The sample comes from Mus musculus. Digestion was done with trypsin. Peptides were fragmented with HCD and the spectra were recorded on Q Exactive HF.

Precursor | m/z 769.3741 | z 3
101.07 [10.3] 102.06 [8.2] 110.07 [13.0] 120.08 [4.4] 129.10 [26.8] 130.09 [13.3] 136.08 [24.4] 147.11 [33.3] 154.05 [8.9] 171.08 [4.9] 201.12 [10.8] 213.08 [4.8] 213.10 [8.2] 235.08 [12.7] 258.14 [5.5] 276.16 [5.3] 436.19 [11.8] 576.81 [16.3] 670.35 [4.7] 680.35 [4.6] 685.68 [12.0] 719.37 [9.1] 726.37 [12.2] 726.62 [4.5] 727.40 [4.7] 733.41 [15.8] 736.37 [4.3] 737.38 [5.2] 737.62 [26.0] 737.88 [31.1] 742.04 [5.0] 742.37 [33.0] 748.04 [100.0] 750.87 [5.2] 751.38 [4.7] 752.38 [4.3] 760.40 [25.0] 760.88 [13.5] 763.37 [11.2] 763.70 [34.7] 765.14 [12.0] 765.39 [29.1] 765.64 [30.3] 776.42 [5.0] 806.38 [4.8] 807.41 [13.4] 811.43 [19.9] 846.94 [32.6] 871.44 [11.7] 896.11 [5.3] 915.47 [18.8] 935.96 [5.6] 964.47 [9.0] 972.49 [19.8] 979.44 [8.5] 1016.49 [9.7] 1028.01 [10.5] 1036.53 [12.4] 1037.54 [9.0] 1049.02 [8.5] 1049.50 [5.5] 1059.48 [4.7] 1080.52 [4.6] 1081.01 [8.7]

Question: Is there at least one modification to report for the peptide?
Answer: Yes, as follows: oxidation on M2.

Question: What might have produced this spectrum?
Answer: SM(ox)QNHAAVFRVGSVLQEGCEK - 99%

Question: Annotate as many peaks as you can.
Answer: Imm-Q 101.07 | Imm-E 102.06 | Imm-H 110.07 | Imm-F 120.08 | y1-H2O 129.10 | y1-NH3 130.09 | y1 147.11 | b2-CH4SO 171.08 | b2 235.08 | y2-H2O 258.14 | y2 276.16 | y4 436.19 | y13++ 726.37 | b14-NH3++ 742.37 | precursor-CH4SO+++ 748.04 | b14++ 750.87 | precursor-H2O+++ 763.37 | precursor-NH3+++ 763.70 | y7 806.38 | b15++ 807.41 | y15++ 811.43 | y16++ 846.94 | b16++ 871.44 | y17++ 915.47 | b17++ 935.96 | b18++ 964.47 | y18++ 972.49 | y19-NH3++ 1028.01 | y19++ 1036.53 | y10 1049.50 | b20++ 1080.52

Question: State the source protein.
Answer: Succinate dehydrogenase [ubiquinone] flavoprotein subunit, mitochondrial (Sdha, Q8K2B3), residues 518 to 538.